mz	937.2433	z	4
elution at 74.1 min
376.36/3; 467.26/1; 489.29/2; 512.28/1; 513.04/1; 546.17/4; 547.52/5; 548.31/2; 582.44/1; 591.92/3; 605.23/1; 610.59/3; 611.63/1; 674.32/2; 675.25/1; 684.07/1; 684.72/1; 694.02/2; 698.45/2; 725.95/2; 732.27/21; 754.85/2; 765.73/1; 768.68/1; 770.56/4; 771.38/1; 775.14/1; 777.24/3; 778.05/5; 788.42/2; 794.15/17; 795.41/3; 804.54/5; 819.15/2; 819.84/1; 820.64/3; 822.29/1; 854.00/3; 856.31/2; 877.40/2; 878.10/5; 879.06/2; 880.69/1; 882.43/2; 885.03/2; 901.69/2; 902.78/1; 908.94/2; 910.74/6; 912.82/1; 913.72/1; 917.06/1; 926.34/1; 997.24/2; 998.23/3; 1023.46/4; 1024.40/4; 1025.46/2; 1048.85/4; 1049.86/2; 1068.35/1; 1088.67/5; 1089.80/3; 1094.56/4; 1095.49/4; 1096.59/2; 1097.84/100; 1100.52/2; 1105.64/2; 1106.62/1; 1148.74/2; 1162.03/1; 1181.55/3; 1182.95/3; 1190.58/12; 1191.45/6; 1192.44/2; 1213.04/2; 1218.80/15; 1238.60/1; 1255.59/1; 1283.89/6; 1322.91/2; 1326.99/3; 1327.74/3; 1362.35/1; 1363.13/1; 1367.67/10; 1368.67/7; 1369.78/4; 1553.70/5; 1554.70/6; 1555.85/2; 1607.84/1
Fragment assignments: 546.17 = b3, 547.52 = y10^2+, 770.56 = y14^2+, 794.15 = y21^3+, 804.54 = y7-H2O, 882.43 = a6, 998.23 = y18^2+, 1023.46 = b7, 1048.85 = y19^2+, 1094.56 = b8, 1095.49 = b8 isotope, 1181.55 = b9, 1190.58 = y21^2+, 1367.67 = b11, 1553.70 = b12
What it could be:
1) [TMT6plex]-C[Carbamidomethyl]GVFGC[Carbamidomethyl]IASGEWPTQLDVPHVITLGLVGLQHR, 0.98
PTMs: a TMT 6/10/11-plex tag on the N-terminus, carbamidomethylation on C1 and carbamidomethylation on C6
Molecular formula: C165[13C]4H266N45[15N]O46S2
Bond coverage: 10 of 31
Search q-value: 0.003
Protein match: Amidophosphoribosyltransferase (PPAT, Q06203)
Taxon: Homo sapiens
Precursor neutral mass: 3744.944 Da
Termini: one end was not made by the enzyme
Stretches of unproven order: C1-V3, F4-I7, G10-E11, Q15-V18, P19-I22, T23-R32

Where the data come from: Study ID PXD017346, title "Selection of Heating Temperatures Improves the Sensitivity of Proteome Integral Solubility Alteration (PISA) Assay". This one is from Homo sapiens. Conditions of this sample: material: cell line lysate. Protein digestion was performed with trypsin. These are CID spectra acquired on Orbitrap Fusion. The fragment scans are low resolution (about ±0.5 m/z).